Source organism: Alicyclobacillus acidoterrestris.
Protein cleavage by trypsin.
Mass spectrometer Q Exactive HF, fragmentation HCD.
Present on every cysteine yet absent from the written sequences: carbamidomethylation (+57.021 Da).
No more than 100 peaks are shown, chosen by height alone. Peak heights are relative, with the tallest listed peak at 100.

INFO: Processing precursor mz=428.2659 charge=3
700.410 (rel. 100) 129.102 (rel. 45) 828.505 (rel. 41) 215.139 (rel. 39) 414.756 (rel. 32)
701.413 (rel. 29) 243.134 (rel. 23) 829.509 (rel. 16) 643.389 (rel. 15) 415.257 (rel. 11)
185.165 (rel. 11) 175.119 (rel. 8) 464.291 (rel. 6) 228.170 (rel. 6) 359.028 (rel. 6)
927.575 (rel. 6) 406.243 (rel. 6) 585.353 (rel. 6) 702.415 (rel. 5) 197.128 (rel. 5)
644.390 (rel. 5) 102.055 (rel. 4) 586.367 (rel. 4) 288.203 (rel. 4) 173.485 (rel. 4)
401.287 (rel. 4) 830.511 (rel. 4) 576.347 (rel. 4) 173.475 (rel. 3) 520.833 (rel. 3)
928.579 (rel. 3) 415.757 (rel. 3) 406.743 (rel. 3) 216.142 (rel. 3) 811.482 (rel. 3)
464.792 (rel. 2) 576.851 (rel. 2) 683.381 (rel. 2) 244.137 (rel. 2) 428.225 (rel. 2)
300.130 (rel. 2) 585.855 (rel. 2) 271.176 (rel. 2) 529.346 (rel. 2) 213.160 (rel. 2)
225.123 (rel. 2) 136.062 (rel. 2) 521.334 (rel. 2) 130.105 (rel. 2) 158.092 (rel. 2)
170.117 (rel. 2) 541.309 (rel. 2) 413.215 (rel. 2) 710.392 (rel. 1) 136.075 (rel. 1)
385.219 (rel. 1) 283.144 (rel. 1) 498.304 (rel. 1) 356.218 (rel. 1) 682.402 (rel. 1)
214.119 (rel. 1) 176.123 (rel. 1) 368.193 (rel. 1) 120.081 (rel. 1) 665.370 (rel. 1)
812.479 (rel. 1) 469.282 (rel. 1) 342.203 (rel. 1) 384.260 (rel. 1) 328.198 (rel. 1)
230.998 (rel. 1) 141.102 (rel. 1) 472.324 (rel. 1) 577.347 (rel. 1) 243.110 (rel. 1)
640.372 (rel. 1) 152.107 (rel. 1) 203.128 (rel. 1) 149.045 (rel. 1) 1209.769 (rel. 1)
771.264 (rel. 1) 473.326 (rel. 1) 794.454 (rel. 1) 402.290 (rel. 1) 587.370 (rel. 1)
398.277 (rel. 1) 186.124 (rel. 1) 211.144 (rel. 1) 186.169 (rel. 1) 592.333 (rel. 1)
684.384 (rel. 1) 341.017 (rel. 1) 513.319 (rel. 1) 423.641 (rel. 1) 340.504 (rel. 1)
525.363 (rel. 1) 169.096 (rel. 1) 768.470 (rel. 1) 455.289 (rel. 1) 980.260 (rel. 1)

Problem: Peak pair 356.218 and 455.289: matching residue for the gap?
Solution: Between the peaks lies a gap of 99.071, matching valine (V), for which the residue mass is 99.068.

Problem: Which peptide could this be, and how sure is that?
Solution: LELVKGGGGALLR (very strong, 99%)

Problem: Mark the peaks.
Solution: 175.119 y1, 288.203 y2, 401.287 y3, 472.324 y4, 529.346 y5, 586.367 y6, 643.389 y7, 700.410 y8, 828.505 y9, 414.756 y9^2, 927.575 y10, 464.291 y10^2, 520.833 y11^2, 585.353 y12^2, 243.134 b2, 356.218 b3, 455.289 b4, 158.092 y1-NH3, 271.176 y2-NH3, 384.260 y3-NH3, 683.381 y8-NH3, 576.347 y12-H2O^2, 225.123 b2-H2O, 215.139 a2, 185.165 internal-LV-CO, 186.124 internal-KG, 213.160 internal-LV, 228.170 internal-VK, 243.110 internal-GGGA, 342.203 internal-ELV, 398.277 internal-LVKG, 102.055 imm. E, 176.123 y1 M+1, 186.169 internal-LV-CO M+1, 216.142 a2 M+1, 244.137 b2 M+1, 402.290 y3 M+1, 415.257 y9^2 M+1, 415.757 y9^2 M+2, 464.792 y10^2 M+1, 521.334 y11^2 M+1, 576.851 y12-H2O^2 M+1, 577.347 y12-H2O^2 M+2, 585.855 y12^2 M+1, 587.370 y6 M+1, 644.390 y7 M+1, 684.384 y8-NH3 M+1, 701.413 y8 M+1, 702.415 y8 M+2, 829.509 y9 M+1, 830.511 y9 M+2, 928.579 y10 M+1

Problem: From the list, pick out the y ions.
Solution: y1, y2, y3, y4, y5, y6, y7, y8, y9, y10, y11 and y12.

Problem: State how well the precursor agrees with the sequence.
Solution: -0.8 ppm, based on a calculated m/z of 428.2662.

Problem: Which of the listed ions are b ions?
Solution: b2, b3 and b4.